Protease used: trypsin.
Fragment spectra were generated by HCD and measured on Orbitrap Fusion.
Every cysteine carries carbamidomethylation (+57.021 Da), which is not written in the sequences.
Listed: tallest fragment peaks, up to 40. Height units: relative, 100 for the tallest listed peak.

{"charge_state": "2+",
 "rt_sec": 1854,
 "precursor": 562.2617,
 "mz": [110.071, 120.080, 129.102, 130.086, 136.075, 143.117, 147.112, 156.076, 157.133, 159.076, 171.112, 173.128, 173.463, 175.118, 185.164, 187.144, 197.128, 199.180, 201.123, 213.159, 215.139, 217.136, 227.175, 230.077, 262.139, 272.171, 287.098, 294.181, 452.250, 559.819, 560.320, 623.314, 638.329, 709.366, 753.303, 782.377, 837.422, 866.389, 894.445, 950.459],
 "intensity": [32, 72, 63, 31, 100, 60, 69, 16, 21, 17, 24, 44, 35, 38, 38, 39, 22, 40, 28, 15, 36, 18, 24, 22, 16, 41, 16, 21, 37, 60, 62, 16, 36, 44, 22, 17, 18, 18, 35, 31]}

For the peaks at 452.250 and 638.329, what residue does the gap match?
Gap of 186.079 observed, consistent with residue mass 186.079 for tryptophan (W).

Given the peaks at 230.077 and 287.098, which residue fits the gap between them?
Gap of 57.021 observed, consistent with residue mass 57.021 for glycine (G).

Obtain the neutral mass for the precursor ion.
The calculation (m/z − 1.00728) × 2 returns 1122.509 Da.

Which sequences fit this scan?
DNGQAWGTFK - 99%

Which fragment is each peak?
ion	m/z
y1	147.112
y2	294.181
y4	452.250
y5	638.329
y6	709.366
y7	837.422
y8	894.445
b2	230.077
b3	287.098
y1-H2O	129.102
y1-NH3	130.086
imm(F)	120.080

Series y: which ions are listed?
y1, y2, y4, y5, y6, y7 and y8.

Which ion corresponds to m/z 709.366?
For m/z 709.366, the assignment is y6: the last 6 residues (AWGTFK), charge 1+.

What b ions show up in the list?
b2 and b3.

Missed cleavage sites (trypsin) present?
No.